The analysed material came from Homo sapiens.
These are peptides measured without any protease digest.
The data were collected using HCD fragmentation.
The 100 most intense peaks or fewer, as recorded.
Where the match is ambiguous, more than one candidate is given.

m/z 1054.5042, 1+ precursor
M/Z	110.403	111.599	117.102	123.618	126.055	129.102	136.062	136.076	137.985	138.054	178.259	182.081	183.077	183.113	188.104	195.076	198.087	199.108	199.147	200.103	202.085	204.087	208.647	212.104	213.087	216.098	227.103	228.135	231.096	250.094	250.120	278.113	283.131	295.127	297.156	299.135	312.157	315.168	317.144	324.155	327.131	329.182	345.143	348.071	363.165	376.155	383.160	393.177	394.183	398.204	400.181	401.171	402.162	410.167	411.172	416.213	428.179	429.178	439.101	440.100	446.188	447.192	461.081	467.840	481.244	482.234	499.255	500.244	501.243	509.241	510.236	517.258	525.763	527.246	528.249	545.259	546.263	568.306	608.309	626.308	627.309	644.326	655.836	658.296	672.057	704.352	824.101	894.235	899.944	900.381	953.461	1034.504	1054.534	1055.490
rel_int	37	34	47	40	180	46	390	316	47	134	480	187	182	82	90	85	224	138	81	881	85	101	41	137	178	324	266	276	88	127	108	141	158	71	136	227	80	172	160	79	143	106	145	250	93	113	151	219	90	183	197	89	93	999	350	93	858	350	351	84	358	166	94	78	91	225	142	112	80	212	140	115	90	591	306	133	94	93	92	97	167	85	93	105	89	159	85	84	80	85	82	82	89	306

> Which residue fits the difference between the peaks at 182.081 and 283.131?
That is a gap of 101.050, so it matches threonine (T) (residue mass 101.048).

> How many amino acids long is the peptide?
9 residues long.

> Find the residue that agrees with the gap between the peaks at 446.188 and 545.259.
The gap equals 99.071 and corresponds to valine (V), which has a residue mass of 99.068.

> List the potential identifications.
ETNTVVQTY
Estimated confidence: high, 99%
Also possible: none close

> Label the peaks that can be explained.
136.076 -> immonium Y, 182.081 -> y_1, 231.096 -> b_2, 283.131 -> y_2, 297.156 -> NTV-H2O internal, 315.168 -> NTV internal, 317.144 -> a_3, 329.182 -> VQT internal, 345.143 -> b_3, 393.177 -> y_3-H2O, 394.183 -> y_3-H2O 13C, 416.213 -> TNTV internal, 428.179 -> b_4-H2O, 446.188 -> b_4, 447.192 -> b_4 13C, 527.246 -> b_5-H2O, 528.249 -> b_5-H2O 13C, 545.259 -> b_5, 546.263 -> b_5 13C, 626.308 -> b_6-H2O, 627.309 -> b_6-NH3, 644.326 -> b_6